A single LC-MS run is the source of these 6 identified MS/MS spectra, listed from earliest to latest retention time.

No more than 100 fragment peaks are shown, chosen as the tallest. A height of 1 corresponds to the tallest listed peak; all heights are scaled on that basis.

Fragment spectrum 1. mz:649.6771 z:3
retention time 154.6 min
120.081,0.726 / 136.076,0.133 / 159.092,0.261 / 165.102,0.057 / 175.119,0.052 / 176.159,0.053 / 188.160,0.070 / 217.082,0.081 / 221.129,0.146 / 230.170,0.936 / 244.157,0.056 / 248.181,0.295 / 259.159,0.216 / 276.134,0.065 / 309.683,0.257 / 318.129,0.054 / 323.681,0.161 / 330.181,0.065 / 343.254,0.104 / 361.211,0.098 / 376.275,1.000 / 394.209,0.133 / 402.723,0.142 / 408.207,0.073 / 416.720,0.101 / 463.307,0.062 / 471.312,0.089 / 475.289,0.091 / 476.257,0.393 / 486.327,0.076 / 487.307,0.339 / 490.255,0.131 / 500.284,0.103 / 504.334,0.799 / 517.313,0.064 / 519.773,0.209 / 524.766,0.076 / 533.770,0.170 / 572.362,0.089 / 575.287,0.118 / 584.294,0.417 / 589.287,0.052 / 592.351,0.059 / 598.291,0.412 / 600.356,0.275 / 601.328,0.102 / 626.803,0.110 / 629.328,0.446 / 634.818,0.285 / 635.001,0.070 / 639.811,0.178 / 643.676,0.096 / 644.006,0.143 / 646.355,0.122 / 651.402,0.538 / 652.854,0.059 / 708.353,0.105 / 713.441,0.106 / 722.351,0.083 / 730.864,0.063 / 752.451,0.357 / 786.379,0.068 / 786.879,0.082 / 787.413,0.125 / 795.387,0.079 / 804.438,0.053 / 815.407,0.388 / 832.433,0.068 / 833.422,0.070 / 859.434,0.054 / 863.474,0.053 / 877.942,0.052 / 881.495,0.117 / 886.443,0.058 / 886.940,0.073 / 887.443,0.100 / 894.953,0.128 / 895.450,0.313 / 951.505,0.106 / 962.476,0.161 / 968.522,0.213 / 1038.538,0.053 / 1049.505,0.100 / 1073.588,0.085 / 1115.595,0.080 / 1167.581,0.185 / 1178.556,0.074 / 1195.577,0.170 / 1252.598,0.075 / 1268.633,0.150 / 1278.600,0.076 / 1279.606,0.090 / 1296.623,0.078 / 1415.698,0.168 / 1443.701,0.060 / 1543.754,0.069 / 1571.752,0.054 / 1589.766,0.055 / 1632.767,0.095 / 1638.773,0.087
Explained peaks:
376.28: y1
504.33: y2
651.40: y3
752.45: y4
881.50: y5
968.52: y6
1115.60: y7
361.21: b1
517.31: b2
259.16: b2++
646.36: b3
323.68: b3++
832.43: b4
416.72: b4++
490.26: b5++
533.77: b6++
1195.58: b7
598.29: b7++
1296.62: b8
1443.70: b9
722.35: b9++
1571.75: b10
786.38: b10++
486.33: y2-H2O
487.31: y2-NH3
244.16: y2-NH3++
863.47: y5-H2O
951.51: y6-NH3
476.26: y6-NH3++
500.28: b2-NH3
629.33: b3-NH3
815.41: b4-NH3
408.21: b4-NH3++
962.48: b5-NH3
1049.51: b6-NH3
524.77: b6-H2O++
1178.56: b7-NH3
589.29: b7-H2O++
1279.61: b8-NH3
639.81: b8-H2O++
804.44: a4
1167.58: a7
1268.63: a8
1415.70: a9
1543.75: a10
643.68: p-H2O+++
644.01: p-NH3+++
217.08: SE internal
276.13: FQ internal
318.13: SET internal
120.08: imm F
159.09: imm W
230.17: whole tag
786.88: b10++ M+1
Best candidate: [+229.1629]-MREWFSETFQK[+229.1629] - 0.99
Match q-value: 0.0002
Protein's organism: Homo sapiens

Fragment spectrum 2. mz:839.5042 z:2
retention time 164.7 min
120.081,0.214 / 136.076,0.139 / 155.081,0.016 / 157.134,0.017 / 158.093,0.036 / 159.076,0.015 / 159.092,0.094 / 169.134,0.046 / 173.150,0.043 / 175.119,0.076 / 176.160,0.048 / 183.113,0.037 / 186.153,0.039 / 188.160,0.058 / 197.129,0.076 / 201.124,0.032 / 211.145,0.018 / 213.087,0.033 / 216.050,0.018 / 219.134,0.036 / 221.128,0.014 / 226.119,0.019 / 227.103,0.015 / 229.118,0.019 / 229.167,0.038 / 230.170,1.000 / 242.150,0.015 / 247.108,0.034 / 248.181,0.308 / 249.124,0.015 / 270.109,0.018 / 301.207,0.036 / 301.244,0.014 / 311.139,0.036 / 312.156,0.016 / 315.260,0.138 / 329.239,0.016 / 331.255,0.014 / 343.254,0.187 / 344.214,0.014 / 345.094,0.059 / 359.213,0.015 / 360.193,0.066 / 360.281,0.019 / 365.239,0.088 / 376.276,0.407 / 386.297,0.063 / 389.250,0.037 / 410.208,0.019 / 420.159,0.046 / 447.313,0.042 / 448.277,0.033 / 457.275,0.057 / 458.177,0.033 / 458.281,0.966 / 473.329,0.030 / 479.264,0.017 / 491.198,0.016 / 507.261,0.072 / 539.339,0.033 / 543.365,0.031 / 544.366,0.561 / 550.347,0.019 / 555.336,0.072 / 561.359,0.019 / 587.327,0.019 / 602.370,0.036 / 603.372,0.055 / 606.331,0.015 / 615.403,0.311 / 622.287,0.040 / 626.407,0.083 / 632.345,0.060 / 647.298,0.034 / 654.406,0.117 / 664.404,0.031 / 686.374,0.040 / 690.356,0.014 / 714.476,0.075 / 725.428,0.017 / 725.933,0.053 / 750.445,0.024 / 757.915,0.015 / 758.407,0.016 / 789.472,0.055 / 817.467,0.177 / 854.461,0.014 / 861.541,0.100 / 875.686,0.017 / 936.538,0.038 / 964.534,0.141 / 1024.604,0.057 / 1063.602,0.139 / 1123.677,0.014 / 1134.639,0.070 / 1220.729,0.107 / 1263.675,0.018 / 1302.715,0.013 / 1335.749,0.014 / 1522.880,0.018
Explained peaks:
376.28: y1
447.31: y2
544.37: y3
615.40: y4
714.48: y5
861.54: y6
1024.60: y7
1123.68: y8
1220.73: y9
1335.75: y10
343.25: b1
458.28: b2
555.34: b3
654.41: b4
817.47: b5
964.53: b6
1063.60: b7
1134.64: b8
315.26: a1
626.41: a4
789.47: a5
936.54: a6
169.13: PV-CO internal
197.13: PV internal
213.09: DP internal
311.14: YF internal
312.16: DPV internal
360.19: PVY internal
410.21: VYF internal
507.26: PVYF internal
606.33: PVYFV internal
120.08: imm F
136.08: imm Y
230.17: whole tag
Best candidate: [+229.1629]-LDPVYFVAPAK[+229.1629] - 0.99
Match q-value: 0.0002
Protein's organism: Homo sapiens

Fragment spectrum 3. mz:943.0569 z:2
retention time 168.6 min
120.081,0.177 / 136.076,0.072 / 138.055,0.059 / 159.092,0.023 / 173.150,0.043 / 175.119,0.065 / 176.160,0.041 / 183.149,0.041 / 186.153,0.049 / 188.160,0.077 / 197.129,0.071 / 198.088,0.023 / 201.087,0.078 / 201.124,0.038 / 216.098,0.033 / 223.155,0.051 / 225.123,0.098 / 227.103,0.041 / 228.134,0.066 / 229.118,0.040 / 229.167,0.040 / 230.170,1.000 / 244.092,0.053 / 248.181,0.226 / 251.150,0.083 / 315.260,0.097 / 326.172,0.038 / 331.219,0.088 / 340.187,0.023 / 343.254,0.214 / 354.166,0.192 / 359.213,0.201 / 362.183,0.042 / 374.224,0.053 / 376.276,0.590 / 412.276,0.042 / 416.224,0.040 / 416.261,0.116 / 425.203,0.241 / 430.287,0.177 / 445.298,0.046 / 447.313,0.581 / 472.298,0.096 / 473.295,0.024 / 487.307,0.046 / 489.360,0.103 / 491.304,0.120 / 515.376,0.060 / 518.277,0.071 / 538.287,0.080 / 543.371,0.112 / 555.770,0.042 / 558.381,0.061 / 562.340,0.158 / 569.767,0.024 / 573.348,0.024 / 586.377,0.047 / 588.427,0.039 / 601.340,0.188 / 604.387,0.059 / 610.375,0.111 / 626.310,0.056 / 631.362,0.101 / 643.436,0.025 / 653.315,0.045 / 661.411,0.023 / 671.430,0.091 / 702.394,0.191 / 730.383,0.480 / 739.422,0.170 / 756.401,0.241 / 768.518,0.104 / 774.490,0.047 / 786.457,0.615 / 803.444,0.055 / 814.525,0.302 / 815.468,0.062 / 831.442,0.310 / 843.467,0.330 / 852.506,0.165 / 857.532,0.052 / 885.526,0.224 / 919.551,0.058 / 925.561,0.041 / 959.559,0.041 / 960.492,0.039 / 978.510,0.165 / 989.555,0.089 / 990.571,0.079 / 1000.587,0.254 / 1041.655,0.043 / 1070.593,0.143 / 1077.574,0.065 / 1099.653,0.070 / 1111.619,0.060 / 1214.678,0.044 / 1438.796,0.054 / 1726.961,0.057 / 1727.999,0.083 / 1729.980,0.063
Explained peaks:
376.28: y1
447.31: y2
562.34: y3
661.41: y4
774.49: y5
1000.59: y7
1099.65: y8
1214.68: y9
343.25: b1
430.29: b2
543.37: b3
671.43: b4
786.46: b5
885.53: b6
1111.62: b8
1438.80: b11
412.28: b2-H2O
315.26: a1
515.38: a3
643.44: a4
857.53: a6
326.17: VPE internal
340.19: PEL internal
230.17: whole tag
Best candidate: [+229.1629]-LSLQDVPELVDAK[+229.1629] - 0.99
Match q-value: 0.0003
Protein's organism: Homo sapiens

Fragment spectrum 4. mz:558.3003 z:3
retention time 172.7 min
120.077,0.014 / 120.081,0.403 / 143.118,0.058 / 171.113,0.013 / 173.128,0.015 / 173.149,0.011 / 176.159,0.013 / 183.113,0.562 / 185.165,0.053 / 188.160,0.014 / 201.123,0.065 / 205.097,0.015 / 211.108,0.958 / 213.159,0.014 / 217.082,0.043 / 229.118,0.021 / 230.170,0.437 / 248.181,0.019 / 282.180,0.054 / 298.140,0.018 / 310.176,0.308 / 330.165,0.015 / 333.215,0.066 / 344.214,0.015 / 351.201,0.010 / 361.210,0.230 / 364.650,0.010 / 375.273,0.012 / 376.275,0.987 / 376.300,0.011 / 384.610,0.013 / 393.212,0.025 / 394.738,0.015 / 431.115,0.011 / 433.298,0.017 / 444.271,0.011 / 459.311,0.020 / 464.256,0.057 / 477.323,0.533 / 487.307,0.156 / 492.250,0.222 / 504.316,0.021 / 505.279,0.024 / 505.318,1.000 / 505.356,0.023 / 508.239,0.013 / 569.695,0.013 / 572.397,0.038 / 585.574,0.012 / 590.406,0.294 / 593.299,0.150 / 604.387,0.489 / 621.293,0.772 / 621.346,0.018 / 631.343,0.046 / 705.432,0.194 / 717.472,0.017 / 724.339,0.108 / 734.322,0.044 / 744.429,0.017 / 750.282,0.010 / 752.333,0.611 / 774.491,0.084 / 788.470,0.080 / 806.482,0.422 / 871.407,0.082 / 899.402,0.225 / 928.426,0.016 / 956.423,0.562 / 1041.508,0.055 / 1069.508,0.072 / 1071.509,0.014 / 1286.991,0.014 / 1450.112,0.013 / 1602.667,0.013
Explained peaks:
376.28: y1
505.32: y2
604.39: y3
717.47: y4
774.49: y5
361.21: b1
492.25: b2
621.29: b3
752.33: b4
899.40: b5
956.42: b6
1069.51: b7
487.31: y2-H2O
734.32: b4-H2O
333.22: a1
464.26: a2
593.30: a3
724.34: a4
871.41: a5
928.43: a6
1041.51: a7
143.12: GL-CO internal
171.11: GL internal
185.17: LV-CO internal
201.12: VE-CO internal
205.10: FG internal
211.11: VE-H2O internal
213.16: LV internal
229.12: VE internal
120.08: imm F
230.17: whole tag
Best candidate: [+229.1629]-MMEMFGLVEK[+229.1629] - 0.99
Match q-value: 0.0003
Protein's organism: Homo sapiens

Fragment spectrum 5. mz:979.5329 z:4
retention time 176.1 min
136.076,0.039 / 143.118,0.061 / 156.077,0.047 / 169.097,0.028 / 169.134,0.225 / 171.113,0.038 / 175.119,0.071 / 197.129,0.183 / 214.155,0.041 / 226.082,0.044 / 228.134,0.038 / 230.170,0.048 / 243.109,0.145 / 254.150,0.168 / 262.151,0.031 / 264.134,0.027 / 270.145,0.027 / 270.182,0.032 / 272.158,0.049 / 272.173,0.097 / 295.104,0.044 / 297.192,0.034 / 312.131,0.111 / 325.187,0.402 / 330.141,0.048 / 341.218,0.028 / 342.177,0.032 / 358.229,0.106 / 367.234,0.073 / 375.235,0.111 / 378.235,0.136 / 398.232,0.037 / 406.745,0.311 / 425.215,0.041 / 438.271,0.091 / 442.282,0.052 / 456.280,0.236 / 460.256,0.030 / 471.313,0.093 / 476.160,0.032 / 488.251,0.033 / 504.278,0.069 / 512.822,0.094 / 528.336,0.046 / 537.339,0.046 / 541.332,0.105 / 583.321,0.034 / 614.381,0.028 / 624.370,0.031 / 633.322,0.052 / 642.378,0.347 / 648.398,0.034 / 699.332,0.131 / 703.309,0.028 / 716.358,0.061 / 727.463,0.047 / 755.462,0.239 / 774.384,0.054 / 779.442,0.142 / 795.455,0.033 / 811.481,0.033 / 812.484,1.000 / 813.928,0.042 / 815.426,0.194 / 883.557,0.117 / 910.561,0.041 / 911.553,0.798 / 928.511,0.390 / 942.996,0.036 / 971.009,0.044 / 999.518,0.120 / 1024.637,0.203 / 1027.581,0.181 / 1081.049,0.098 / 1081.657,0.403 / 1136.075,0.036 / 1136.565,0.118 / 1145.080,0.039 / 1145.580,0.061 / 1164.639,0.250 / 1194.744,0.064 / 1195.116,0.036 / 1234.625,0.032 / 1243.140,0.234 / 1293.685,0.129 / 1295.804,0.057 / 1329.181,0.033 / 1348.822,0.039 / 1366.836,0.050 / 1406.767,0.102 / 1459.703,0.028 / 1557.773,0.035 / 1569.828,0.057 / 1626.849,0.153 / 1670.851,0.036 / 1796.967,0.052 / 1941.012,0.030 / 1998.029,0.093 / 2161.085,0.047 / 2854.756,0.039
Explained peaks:
175.12: y1
262.15: y2
375.24: y3
504.28: y4
633.32: y5
358.23: b1
471.31: b2
528.34: b3
642.38: b4
755.46: b5
812.48: b6
911.55: b7
1024.64: b8
1081.66: b9
1194.74: b10
1366.84: b12
716.36: y6-CH4SO
815.43: y7-CH4SO
928.51: y8-CH4SO
1027.58: y9-CH4SO
1164.64: y10-CH4SO
1293.69: y11-CH4SO
1406.77: y12-CH4SO
1569.83: y13-CH4SO
1626.85: y14-CH4SO
1796.97: y16-CH4SO
1941.01: y18-CH4SO
1998.03: y19-CH4SO
2161.09: y20-CH4SO
624.37: b4-H2O
795.46: b6-NH3
1348.82: b12-H2O
614.38: a4
727.46: a5
883.56: a7
228.13: GLG internal
270.15: TAP internal
270.18: LGV internal
325.19: PVQ internal
342.18: GNLG internal
488.25: PVQY internal
136.08: imm Y
230.17: whole tag
Best candidate: [+229.1629]-QLGNLGVLGITAPVQYGGSGLGYLEHVLVM[+15.9949]EEISR - 0.90
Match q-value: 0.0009
Protein's organism: Homo sapiens

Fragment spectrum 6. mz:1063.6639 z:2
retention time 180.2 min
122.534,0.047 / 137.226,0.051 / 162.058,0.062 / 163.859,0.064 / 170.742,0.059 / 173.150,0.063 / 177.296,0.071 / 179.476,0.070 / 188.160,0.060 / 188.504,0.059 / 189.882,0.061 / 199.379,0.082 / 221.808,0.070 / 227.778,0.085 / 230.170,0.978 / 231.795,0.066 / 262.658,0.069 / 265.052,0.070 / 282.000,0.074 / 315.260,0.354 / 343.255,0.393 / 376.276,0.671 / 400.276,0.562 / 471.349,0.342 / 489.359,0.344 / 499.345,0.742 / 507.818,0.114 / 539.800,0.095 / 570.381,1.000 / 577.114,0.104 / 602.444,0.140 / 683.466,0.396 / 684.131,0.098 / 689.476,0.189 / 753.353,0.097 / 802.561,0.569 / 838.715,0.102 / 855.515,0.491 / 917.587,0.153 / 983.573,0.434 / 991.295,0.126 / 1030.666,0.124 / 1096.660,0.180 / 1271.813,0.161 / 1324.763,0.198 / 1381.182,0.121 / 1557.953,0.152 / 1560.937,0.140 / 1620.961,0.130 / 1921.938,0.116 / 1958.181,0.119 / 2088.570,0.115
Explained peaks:
376.28: y1
489.36: y2
602.44: y3
689.48: y4
802.56: y5
917.59: y6
1030.67: y7
1271.81: y9
343.26: b1
400.28: b2
499.35: b3
570.38: b4
683.47: b5
855.52: b7
983.57: b8
1096.66: b9
1324.76: b11
315.26: a1
471.35: a3
230.17: whole tag
Best candidate: [+229.1629]-IGVAIGDQILDLSIIK[+229.1629] - 0.99
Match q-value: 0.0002
Protein's organism: Homo sapiens

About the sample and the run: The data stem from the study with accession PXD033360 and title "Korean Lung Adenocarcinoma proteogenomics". The sample is from Homo sapiens. Proteins were digested with trypsin. Acquired on Q Exactive with HCD.